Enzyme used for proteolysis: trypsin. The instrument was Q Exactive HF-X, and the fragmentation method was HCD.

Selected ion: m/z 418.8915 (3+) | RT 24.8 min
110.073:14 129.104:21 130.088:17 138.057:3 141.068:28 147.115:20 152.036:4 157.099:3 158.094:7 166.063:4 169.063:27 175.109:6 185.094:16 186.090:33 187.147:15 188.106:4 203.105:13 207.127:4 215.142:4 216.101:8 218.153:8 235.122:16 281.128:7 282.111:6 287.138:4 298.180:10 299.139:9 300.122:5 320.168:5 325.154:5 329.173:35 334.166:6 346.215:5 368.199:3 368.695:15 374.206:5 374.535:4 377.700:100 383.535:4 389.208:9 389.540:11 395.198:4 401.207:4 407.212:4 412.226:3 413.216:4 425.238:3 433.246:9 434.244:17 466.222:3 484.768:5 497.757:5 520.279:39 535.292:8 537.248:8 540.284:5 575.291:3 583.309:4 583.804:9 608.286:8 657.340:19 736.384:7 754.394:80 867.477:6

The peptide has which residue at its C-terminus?
K, that is, lysine.

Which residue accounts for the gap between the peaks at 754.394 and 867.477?
The gap amounts to 113.083; the matching residue is leucine or isoleucine (L/I) at residue mass 113.084.

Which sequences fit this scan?
- ANTTLPHSSGAAK | 0.99

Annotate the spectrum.
| m/z | ion |
|---|---|
| 110.07 | Imm-H |
| 129.10 | y1-H2O |
| 130.09 | y1-NH3 |
| 147.12 | y1 |
| 158.09 | a2 |
| 169.06 | b2-NH3 |
| 175.11 | TT-CO internal |
| 185.09 | TT-H2O internal |
| 186.09 | b2 |
| 187.15 | TL-CO internal |
| 188.11 | NT-CO internal |
| 203.11 | TT internal |
| 207.13 | PH-CO internal |
| 215.14 | TL internal |
| 216.10 | NT internal |
| 218.15 | y2 |
| 235.12 | PH internal |
| 287.14 | b3 |
| 320.17 | y7-H2O(2+) |
| 329.17 | y7(2+) |
| 346.22 | y4 |
| 368.20 | b7(2+) |
| 368.70 | y8-H2O(2+) |
| 377.70 | y8(2+) |
| 413.22 | prec-NH3(3+) |
| 425.24 | y9-H2O(2+) |
| 433.25 | y5 |
| 434.24 | y9(2+) |
| 484.77 | y10(2+) |
| 520.28 | y6 |
| 535.29 | y11(2+) |
| 537.25 | PHSSGA internal |
| 583.31 | y12-H2O(2+) |
| 583.80 | y12-NH3(2+) |
| 657.34 | y7 |
| 736.38 | y8-H2O |
| 754.39 | y8 |
| 867.48 | y9 |

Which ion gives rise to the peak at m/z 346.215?
m/z 346.215, ion y4, the last 4 residues (GAAK), charge 1+.

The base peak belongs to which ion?
The ion y8(2+) gives the peak at m/z 377.700; it corresponds to the last 8 residues (PHSSGAAK), charge 2+.